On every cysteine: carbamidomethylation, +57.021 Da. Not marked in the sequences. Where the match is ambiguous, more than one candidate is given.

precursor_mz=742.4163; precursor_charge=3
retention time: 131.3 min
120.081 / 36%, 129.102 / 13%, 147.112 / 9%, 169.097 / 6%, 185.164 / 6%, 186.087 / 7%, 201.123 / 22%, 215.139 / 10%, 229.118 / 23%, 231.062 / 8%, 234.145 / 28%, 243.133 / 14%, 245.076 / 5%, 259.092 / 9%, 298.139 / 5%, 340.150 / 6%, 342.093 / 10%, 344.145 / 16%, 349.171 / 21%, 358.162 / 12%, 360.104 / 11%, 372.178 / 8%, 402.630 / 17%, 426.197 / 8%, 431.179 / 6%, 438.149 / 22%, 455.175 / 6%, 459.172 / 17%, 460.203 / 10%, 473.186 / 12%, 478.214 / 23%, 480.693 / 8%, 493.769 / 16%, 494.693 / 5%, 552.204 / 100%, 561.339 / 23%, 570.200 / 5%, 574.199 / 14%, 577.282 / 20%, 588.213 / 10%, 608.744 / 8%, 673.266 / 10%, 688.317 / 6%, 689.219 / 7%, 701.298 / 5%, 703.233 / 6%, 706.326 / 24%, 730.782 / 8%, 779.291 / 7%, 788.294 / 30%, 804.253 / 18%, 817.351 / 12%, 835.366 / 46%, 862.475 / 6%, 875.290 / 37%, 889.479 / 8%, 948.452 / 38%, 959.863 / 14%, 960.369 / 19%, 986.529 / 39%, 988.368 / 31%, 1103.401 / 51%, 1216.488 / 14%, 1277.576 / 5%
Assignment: ANNPGIVLTFVLPAEQPFLGK
Reliability: probable, 90%
Modified residues: none; Monoisotopic mass: 2224.2256 Da; Precursor error: +0.7 ppm; Intensity explained: 15%; Bonds covered: 5 of 20; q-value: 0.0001; Order not shown by the fragments: A1-N2, N3-L12, A14-Q16, P17-G20
Peak identities: 120.08 imm. F, 129.10 y1-H2O, 147.11 y1, 186.09 b2, 493.77 y9^2, 561.34 y5, 862.48 b9-H2O, 889.48 y8, 986.53 y9

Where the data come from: Sample origin: Mus musculus. Proteolysis: trypsin. Instrument used: Orbitrap Exploris 480. Fragmentation used: HCD.